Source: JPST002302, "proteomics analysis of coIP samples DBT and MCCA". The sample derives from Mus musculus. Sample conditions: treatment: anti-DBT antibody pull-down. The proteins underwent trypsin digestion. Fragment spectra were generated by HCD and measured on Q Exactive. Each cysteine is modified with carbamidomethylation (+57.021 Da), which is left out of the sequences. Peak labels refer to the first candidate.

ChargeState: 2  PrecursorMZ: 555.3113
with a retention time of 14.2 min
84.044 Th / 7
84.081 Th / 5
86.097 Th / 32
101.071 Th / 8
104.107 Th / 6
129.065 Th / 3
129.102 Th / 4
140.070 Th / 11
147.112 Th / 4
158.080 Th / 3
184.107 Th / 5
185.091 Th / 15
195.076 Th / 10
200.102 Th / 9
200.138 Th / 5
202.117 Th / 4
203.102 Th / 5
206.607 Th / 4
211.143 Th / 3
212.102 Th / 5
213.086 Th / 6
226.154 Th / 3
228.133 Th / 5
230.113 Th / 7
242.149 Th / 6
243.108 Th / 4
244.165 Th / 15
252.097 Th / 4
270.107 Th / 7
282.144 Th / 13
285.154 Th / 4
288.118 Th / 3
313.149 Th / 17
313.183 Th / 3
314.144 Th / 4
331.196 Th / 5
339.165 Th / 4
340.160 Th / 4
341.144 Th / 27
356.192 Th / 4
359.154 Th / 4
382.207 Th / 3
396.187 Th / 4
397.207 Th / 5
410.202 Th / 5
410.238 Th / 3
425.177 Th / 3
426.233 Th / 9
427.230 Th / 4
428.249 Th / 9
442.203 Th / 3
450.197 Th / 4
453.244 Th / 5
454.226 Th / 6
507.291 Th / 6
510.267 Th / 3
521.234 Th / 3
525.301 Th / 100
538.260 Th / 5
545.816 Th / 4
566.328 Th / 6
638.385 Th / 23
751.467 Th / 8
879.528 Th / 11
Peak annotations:
84.044	imm. Q-NH3
84.081	imm. K-NH3
86.097	imm. L/I
101.071	a1+
129.065	int GA
129.102	y1-H2O+
147.112	y1+
185.091	int PS
202.117	a2+
211.143	int LP
212.102	b2-H2O+
213.086	b2-NH3+
226.154	y2-H2O+
230.113	b2+
242.149	int GAI
244.165	y2+
270.107	b3-NH3+
282.144	int PPS
313.183	y3-H2O+
331.196	y3+
340.160	b4-H2O+
341.144	b4-NH3+
410.238	y4-H2O+
428.249	y4+
453.244	b5-H2O+
454.226	b5-NH3+
507.291	y5-H2O+
525.301	y5+
545.816	prec-H2O++
566.328	b6-H2O+
638.385	y6+
751.467	y7+
879.528	y9+
Peptide: QTGAILPPSPK at M+1, probability 70%; alternatively Q(+0.98)TGAILPPSPK, probability 20%
A deamidated peptide is hard to tell from a heavier isotope of the unmodified one.